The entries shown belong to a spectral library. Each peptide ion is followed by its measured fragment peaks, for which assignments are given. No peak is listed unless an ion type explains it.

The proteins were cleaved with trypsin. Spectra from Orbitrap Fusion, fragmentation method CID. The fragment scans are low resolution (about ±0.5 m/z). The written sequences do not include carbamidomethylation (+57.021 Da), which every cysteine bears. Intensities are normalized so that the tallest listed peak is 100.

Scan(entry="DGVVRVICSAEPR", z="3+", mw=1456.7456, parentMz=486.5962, ms2=[(594.02,100,"y10++ or b11++"),(450.33,27,"b8++"),(272.15,17,"y2 or b3"),(544.45,15,"y9++"),(559.38,14,"y5"),(719.34,9,"y6"),(401.29,7,"y3"),(370.26,5,"b7++"),(739.49,4,"b7"),(626.38,3,"b6"),(720.39,3,"y6 iso1"),(402.41,3,"y3 iso1")])
Confidence: 0.99

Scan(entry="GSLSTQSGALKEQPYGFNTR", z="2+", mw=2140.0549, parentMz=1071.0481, ms2=[(854.44,100,"y7"),(1111.65,78,"y9"),(982.47,43,"y8"),(855.41,41,"y7 iso1"),(1239.55,38,"y10"),(1287.52,37,"b13"),(1567.77,28,"y14"),(1141.61,28,"b12-H2O"),(1480.75,28,"y13"),(1288.72,25,"b13 iso1"),(1352.70,19,"y11"),(1481.76,16,"y13 iso1"),(1353.86,15,"y11 iso1"),(1042.47,12,"y19++"),(390.34,11,"y3"),(999.04,9,"y18++")])
Confidence: 0.99